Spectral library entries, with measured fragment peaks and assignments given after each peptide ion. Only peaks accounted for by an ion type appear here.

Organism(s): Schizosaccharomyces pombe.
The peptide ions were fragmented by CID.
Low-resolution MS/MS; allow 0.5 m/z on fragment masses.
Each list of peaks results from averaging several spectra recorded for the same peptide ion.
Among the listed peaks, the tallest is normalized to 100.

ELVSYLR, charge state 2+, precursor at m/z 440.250
175.10 8 y1
243.20 5 b2
288.20 39 y2
319.30 19 y5++
324.20 20 b3-H2O
411.20 18 b4-H2O
412.30 3 b4-H2O M+1
431.20 100 precursor-H2O++
451.40 32 y3
538.40 84 y4
574.30 12 b5-H2O
637.40 17 y5
687.30 9 b6-H2O
Confidence: 99%